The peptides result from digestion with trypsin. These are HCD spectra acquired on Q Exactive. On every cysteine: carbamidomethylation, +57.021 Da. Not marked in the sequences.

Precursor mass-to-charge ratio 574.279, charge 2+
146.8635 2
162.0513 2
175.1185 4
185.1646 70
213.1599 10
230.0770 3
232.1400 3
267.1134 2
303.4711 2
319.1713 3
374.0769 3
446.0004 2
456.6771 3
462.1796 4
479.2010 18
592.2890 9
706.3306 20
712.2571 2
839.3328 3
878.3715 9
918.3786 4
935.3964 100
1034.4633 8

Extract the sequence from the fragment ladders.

The precursor ion (m/z 574.279, charge 2+) has a neutral mass of 1146.543 Da.

y series from the C-terminal end, starting value H2O + H+ (19.018):
y1 175.1185: +156.1007 = R
y2 232.1400: +57.0215 = G
y3 319.1713: +87.0313 = S
y4 479.2010: +160.0297 = C(+57.02)
y5 592.2890: +113.0880 = L/I
y6 706.3306: +114.0416 = N
y8 878.3715: +172.0409 = a gap that may be D + G (this step gives no order)
y9 935.3964: +57.0249 = G
y10 1034.4633: +99.0669 = V
Remaining mass between the last y ion and MH+: 113.09 = L/I

Putting the steps together: LVG<172.0409>NLCSGR. This is not a full sequence. Any L could be I.

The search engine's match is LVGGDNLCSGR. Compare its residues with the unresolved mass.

Gap 172.0409 -> GD (172.048)
Peptide mass: 1146.545 Da (calculated).

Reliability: 0.99
Fragment assignments: {"935.3964": "y9", "185.1646": "a2", "706.3306": "y6", "479.2010": "y4", "213.1599": "b2", "878.3715": "y8", "592.2890": "y5", "1034.4633": "y10", "918.3786": "y9-NH3", "175.1185": "y1", "462.1796": "y4-NH3", "230.0770": "int. DN", "232.1400": "y2", "319.1713": "y3"}